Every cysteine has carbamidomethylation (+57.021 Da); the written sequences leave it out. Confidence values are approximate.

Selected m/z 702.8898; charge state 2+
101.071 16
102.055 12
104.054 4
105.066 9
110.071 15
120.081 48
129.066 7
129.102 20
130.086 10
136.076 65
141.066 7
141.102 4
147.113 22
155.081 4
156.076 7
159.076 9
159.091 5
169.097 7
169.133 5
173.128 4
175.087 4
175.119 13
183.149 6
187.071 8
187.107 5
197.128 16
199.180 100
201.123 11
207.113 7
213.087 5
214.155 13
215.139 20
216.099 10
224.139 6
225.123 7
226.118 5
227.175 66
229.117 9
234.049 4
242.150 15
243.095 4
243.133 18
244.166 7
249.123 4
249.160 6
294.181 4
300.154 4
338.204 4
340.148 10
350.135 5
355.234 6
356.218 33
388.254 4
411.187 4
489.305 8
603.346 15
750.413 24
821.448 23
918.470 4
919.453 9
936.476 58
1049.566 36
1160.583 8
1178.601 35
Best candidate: LLEIDAFNTQLK (confidence 99%)
Precursor mass error: -0.7 ppm
Intensity explained: 72%
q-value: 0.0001
Taxon: Danio rerio
Observed mass: 1403.765 Da
Fragment ions: 147.113 y1 | 388.254 y3 | 489.305 y4 | 603.346 y5 | 750.413 y6 | 821.448 y7 | 936.476 y8 | 1049.566 y9 | 1178.601 y10 | 227.175 b2 | 356.218 b3 | 129.102 y1-H2O | 130.086 y1-NH3 | 918.470 y8-H2O | 919.453 y8-NH3 | 1160.583 y10-H2O | 338.204 b3-H2O | 199.180 a2 | 159.076 internal DA-CO | 187.071 internal DA | 201.123 internal ID-CO | 214.155 internal QL-CO | 215.139 internal LE-CO | 216.099 internal NT | 225.123 internal LE-H2O | 229.117 internal ID | 242.150 internal QL | 243.133 internal LE | 300.154 internal IDA | 101.071 Imm-Q | 102.055 Imm-E | 120.081 Imm-F

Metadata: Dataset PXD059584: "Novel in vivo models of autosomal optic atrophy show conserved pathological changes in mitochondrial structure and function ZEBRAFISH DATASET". Sample organism: Danio rerio. Sample conditions: material: larval heads. Protein digestion was performed with trypsin. What were the spectra measured on? Q Exactive. These are deconvoluted peaks, so an ion of higher charge, the precursor included, can appear at its 1+ m/z.